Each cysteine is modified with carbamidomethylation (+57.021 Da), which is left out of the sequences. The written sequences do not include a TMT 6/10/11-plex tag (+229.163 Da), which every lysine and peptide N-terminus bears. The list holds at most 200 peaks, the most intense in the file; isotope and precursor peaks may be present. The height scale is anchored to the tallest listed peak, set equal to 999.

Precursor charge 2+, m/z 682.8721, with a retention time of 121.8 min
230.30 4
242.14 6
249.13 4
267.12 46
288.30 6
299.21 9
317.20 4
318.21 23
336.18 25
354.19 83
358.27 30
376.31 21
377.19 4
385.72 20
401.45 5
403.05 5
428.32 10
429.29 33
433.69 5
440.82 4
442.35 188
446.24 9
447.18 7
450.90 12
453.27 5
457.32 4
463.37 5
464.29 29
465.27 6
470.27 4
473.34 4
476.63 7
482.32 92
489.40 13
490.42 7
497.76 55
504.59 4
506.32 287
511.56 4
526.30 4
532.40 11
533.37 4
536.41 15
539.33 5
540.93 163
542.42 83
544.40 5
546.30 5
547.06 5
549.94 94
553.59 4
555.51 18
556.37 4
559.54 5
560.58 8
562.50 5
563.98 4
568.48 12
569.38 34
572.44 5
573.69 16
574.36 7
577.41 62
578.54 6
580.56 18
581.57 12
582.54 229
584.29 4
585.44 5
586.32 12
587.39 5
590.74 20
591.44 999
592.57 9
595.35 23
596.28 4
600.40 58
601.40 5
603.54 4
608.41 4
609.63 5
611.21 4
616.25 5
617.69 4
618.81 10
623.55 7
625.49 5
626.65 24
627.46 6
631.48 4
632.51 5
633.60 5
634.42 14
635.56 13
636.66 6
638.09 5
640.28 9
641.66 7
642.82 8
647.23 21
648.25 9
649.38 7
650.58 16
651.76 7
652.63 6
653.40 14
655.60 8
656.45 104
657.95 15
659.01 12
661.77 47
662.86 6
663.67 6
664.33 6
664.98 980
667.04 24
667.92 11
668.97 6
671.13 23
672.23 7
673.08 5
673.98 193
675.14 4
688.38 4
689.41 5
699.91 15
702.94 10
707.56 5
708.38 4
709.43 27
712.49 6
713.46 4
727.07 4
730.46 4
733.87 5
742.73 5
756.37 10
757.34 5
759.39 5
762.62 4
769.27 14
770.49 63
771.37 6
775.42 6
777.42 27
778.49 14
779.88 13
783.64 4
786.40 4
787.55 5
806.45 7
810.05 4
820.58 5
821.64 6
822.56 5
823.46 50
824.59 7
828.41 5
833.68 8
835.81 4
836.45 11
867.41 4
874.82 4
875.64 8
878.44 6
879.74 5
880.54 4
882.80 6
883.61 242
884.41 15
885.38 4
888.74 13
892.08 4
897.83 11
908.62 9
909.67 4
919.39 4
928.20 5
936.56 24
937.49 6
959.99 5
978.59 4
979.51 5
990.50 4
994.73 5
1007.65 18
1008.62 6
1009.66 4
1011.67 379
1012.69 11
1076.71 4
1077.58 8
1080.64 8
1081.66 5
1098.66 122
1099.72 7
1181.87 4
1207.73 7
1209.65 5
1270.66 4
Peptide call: QALNNLQSTF (0.99)
Intensity explained: 29%
Bonds covered: 8 of 9
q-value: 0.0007
Cleavage: one end was not made by the enzyme
Order not fixed by the main ion series: T9-F10
Labelled peaks:
ion	m/z
y2	267.12
y3	354.19
y4	482.32
y5	595.35
y6	709.43
y7	823.46
y8	936.56
b1	358.27
b2	429.29
b3	542.42
b4	656.45
b5	770.49
b6	883.61
b7	1011.67
b8	1098.66
y3-H2O	336.18
y4-H2O	464.29
y5-H2O	577.41
p-H2O^2+	673.98
y4-H2O isotope	465.27
y5-H2O isotope	578.54
y5 isotope	596.28
b5 isotope	771.37
y7 isotope	824.59
b6 isotope	884.41
y8 isotope	937.49
b7 isotope	1012.69
b8 isotope	1099.72

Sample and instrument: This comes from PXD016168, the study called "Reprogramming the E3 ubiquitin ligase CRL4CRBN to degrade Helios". Taxonomy: Homo sapiens. Experimental condition: run type: fraction series; strain: Jurkat; material: cells; health: T-cell acute lymphoblastic leukemia cell line; time: 4 hours; tmt channels: vehicle (DMSO) x3, ALV1 1 µM, ALV2 1 µM; fraction: 15. The protein sample was treated with trypsin for digestion. Spectra from Orbitrap Fusion Lumos, fragmentation method CID. Fragment masses are of low resolution, good to about 0.5 m/z.